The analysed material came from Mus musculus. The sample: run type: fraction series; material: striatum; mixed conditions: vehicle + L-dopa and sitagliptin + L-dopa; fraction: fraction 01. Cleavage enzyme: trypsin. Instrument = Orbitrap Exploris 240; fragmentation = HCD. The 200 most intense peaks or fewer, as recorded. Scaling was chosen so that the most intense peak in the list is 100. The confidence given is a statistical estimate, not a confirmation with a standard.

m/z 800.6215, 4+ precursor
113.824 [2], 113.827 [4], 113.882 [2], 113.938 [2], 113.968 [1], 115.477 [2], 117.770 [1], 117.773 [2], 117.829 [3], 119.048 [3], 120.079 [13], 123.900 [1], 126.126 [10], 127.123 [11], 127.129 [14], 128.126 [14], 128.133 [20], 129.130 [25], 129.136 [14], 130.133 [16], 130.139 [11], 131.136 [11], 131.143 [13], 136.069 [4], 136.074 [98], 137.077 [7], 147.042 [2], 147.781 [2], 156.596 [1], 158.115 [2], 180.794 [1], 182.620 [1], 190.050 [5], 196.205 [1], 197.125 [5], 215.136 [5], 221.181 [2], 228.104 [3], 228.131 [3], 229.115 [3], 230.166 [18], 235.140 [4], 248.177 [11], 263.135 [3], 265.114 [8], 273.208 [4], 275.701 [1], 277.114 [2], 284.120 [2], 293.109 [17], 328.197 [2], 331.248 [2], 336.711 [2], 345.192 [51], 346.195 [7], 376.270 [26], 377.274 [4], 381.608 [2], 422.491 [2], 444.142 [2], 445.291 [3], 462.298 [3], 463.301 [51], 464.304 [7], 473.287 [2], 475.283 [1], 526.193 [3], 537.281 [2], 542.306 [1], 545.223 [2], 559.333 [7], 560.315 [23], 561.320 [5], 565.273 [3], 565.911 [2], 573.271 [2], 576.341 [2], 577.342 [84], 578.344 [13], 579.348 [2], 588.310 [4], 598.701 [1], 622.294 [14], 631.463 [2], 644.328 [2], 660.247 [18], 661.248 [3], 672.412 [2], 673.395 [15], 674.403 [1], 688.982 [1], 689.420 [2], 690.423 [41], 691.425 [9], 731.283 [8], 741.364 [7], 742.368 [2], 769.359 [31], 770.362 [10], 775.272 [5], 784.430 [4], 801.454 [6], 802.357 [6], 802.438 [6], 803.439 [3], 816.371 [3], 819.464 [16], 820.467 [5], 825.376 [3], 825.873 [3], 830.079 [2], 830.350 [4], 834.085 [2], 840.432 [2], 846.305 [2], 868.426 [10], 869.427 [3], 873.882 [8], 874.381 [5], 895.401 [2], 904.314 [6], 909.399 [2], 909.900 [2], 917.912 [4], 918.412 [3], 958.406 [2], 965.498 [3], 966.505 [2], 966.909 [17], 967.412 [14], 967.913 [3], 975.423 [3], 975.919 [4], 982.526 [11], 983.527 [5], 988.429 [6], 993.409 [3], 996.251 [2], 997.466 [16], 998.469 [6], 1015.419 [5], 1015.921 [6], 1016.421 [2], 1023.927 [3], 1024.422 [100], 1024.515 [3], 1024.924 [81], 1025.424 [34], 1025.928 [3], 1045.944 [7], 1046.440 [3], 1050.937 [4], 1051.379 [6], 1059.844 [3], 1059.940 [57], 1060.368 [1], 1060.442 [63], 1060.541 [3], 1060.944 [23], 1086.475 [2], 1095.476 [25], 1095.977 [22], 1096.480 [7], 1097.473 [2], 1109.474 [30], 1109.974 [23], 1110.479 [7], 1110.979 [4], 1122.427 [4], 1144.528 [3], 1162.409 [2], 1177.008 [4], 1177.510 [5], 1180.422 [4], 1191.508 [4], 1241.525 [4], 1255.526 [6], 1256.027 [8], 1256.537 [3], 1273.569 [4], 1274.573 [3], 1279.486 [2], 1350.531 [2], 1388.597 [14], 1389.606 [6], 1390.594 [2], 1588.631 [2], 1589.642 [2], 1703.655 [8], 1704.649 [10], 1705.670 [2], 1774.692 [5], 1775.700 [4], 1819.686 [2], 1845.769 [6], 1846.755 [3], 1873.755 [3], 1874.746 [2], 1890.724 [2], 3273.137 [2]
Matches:
  (tmt)-N(deam)GYGFVEFEDSRDADDAVYELNSK(tmt) (prob. 0.99)
Formula: C135[13C]8H209N31[15N]2O50 | Intensity explained: 78% | Cleavages seen: 21 of 23 | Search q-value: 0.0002 | Protein's organism: Mus musculus | Stretches of unproven order: G2-Y3, S11-R12
What each peak is: b16++ = 1024.422, Imm-Y = 136.074, y3 = 577.342, b16++ iso1 = 1024.924, b17++ iso1 = 1060.442, b17++ = 1059.940, b1 = 345.192, y2 = 463.301, y4 = 690.423, b16++ iso2 = 1025.424, b5 = 769.359, b18++ = 1109.474, y1 = 376.270, tag reporter = 129.130, b17++ iso2 = 1060.944, y3-NH3 = 560.315, b18++ iso1 = 1109.974, tag reporter = 128.133, tag ion = 230.166, b15++ = 966.909, int. YE = 293.109, tag reporter = 130.133, b7 = 997.466, y5 = 819.464, y4-NH3 = 673.395, b10 = 1388.597, b15++ iso1 = 967.412, tag reporter = 129.136, b4 = 622.294, tag reporter = 127.129, tag reporter = 128.126, tag reporter = 131.143, y3 iso1 = 578.344, Imm-F = 120.079, tag reporter = 131.136, tag reporter = 127.123, y6 = 982.526, tag reporter = 130.139, b5 iso1 = 770.362, b6 = 868.426, tag reporter = 126.126, y4 iso1 = 691.425, b13++ = 873.882, int. YE-CO = 265.114, b20++ iso1 = 1256.027, y2 iso1 = 464.304, b18++ iso2 = 1110.479, y3-H2O = 559.333, a5 = 741.364, b1 iso1 = 346.195, Imm-Y iso1 = 137.077, b20++ = 1255.526, y5-NH3 = 802.438, b7 iso1 = 998.469, b10 iso1 = 1389.606, b16-H2O++ iso1 = 1015.921, b16-H2O++ = 1015.419, y6 iso1 = 983.527, b13++ iso1 = 874.381, y3-NH3 iso1 = 561.320, y5 iso1 = 820.467, b17-H2O++ = 1050.937, int. VY-CO = 235.140, y1 iso1 = 377.274, b9 = 1273.569, b18++ iso3 = 1110.979, b3 = 565.273, y2-H2O = 445.291, b6 iso1 = 869.427, b9 iso1 = 1274.573, y5-NH3 iso1 = 803.439, b15++ iso2 = 967.913, b16++ iso3 = 1025.928, int. LN = 228.131, int. VY = 263.135, y6-NH3 = 965.498, b8 = 1144.528, b20++ iso2 = 1256.537, int. VE = 229.115, b12++ = 816.371, a6 = 840.432, a5 iso1 = 742.368, a3 = 537.281, b15-NH3++ = 958.406, y4-H2O++ = 336.711, b16-H2O++ iso2 = 1016.421, b14++ = 909.399, y6-NH3 iso1 = 966.505, int. EF = 277.114, y3 iso2 = 579.348, b14++ iso1 = 909.900, y4-H2O = 672.412, y4-NH3 iso1 = 674.403